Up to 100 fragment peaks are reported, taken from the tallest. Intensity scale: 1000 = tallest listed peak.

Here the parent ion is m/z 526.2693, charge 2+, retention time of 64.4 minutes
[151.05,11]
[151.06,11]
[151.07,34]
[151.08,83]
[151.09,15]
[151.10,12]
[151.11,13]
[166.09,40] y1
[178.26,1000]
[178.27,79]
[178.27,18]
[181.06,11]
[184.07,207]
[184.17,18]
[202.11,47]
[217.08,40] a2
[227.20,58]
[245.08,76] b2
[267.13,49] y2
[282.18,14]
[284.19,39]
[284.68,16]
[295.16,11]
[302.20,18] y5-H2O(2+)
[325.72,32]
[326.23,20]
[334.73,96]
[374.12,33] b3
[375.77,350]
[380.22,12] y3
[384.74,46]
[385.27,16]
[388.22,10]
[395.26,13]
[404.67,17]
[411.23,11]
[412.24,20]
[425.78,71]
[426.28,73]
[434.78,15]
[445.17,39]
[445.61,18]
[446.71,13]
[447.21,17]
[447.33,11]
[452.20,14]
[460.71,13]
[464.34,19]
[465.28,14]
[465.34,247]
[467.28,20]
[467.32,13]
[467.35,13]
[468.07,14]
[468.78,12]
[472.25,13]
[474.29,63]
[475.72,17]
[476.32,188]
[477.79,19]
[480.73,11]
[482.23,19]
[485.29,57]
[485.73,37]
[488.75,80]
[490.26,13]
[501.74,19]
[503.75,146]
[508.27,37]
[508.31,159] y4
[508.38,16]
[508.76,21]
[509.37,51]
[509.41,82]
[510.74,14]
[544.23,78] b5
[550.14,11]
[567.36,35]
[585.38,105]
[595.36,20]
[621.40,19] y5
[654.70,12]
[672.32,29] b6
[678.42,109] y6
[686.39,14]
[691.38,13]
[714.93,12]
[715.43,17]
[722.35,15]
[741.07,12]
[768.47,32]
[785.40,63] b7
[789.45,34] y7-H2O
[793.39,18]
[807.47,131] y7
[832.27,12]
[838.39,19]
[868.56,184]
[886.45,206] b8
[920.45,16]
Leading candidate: DEEGLKLTF
Posterior probability: 99%
Lower-ranked matches: none
Mods: none; Calculated monoisotopic mass: 1050.5233 Da; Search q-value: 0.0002; Species: Homo sapiens

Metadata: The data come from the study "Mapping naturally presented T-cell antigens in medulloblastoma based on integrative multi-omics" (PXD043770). The biological material was derived from Homo sapiens. Recorded for this sample: material: brain tumor tissue; clinical group: medulloblastoma; extract: HLA class I immunoprecipitation (W6/32). No enzymatic digestion preceded the measurement of these peptides. Acquisition: CID on Orbitrap Fusion Lumos.